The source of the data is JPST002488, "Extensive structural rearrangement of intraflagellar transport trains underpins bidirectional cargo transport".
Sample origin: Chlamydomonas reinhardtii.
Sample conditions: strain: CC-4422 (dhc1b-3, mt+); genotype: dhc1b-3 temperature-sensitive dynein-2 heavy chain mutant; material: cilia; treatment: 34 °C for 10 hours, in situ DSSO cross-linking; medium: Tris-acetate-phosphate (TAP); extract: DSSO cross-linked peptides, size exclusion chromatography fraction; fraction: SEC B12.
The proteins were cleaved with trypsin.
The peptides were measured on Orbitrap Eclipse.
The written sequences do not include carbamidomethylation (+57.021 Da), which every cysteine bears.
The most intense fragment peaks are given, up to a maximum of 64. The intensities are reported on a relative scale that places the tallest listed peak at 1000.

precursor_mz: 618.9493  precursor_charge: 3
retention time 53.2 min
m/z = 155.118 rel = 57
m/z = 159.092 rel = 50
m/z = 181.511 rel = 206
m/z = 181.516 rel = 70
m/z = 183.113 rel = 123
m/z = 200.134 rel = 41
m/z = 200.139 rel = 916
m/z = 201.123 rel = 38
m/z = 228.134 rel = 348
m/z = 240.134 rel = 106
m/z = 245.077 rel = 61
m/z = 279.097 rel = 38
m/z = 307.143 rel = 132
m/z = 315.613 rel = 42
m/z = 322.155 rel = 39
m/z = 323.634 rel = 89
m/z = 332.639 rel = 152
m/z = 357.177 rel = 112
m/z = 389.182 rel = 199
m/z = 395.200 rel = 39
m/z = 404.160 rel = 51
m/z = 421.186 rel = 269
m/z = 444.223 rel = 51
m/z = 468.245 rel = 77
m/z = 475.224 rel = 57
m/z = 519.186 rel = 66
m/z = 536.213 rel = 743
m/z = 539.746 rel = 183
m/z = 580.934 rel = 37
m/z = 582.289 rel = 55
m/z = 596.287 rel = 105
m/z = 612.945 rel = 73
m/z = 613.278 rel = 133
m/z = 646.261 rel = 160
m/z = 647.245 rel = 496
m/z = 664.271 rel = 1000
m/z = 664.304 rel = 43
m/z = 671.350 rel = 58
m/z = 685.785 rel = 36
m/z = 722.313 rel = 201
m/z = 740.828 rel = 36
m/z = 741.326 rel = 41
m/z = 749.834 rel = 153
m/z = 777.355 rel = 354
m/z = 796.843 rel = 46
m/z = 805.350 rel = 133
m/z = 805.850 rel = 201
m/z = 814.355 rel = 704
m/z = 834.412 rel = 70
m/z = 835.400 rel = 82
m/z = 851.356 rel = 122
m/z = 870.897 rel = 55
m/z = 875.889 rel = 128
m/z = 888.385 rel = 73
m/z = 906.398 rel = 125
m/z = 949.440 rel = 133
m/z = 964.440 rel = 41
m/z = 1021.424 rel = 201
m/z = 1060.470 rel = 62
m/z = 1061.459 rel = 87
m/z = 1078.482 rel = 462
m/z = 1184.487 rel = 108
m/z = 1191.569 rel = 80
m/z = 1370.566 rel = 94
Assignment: NLEKWYDELQDNCK (99%)
Precursor error: +0.4 ppm; Explained intensity: 86%; Cleavages seen: 12 of 13; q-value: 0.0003; Protein: Uncharacterized protein (CHLRE_17g722350v5, A8J6H1); Precursor neutral mass: 1853.826 Da; Order not fixed by the main ion series: C13-K14
Ion assignments: 307.14 y2 | 421.19 y3 | 536.21 y4 | 664.27 y5 | 332.64 y5++ | 777.36 y6 | 389.18 y6++ | 906.40 y7 | 1021.42 y8 | 1184.49 y9 | 1370.57 y10 | 685.79 y10++ | 749.83 y11++ | 814.36 y12++ | 870.90 y13++ | 580.93 y13+++ | 228.13 b2 | 357.18 b3 | 671.35 b5 | 834.41 b6 | 949.44 b7 | 475.22 b7++ | 1078.48 b8 | 539.75 b8++ | 1191.57 b9 | 596.29 b9++ | 404.16 y3-NH3 | 519.19 y4-NH3 | 646.26 y5-H2O | 647.25 y5-NH3 | 323.63 y5-H2O++ | 888.39 y7-H2O | 740.83 y11-H2O++ | 741.33 y11-NH3++ | 805.35 y12-H2O++ | 805.85 y12-NH3++ | 468.25 b4-NH3 | 1060.47 b8-H2O | 1061.46 b8-NH3 | 200.14 a2 | 612.95 parent-H2O+++ | 613.28 parent-NH3+++ | 245.08 int. DE | 279.10 int. YD | 444.22 int. EKW | 159.09 imm(W)